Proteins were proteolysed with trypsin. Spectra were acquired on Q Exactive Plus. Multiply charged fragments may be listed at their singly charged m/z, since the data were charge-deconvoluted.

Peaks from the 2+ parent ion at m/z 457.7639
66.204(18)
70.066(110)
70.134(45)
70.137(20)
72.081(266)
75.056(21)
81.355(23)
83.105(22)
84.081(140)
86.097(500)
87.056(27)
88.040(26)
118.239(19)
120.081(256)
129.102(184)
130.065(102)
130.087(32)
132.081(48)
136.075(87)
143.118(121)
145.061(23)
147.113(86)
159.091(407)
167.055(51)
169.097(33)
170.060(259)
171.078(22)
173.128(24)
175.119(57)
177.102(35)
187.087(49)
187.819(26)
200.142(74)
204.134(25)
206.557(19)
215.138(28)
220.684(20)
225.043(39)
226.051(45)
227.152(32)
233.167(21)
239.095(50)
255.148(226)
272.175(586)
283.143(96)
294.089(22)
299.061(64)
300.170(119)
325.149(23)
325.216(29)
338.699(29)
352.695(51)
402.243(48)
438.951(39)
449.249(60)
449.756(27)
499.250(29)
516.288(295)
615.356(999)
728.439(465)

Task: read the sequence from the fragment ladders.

Precursor m/z 457.7639, charge 2+, neutral mass 913.513 Da.

y series, C-terminal end first, starting from the mass of water plus a proton (19.018):
y1 175.119: +156.101 = R
y? 402.243: +227.124 = a gap that could be A + R, or L/I + N, or Q + V
y? 516.288: +114.045 = N
y? 615.356: +99.068 = V
y? 728.439: +113.083 = L/I
Last y ion to MH+: 186.08 = W

From these steps alone: WLVN(227.124 Da)R. Read L as L or I.

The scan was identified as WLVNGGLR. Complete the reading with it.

Gap 227.124 -> GGL (227.127)
The peptide's calculated mass is 913.513 Da.

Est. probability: 0.99
Fragment matches:
y6	615.356
a2	272.175
imm. L/I	86.097
y7	728.439
imm. W	159.091
y5	516.288
imm. V	72.081
b2	300.170
prec-NH3^2+	449.249
y1	175.119
y4	402.243
imm. N	87.056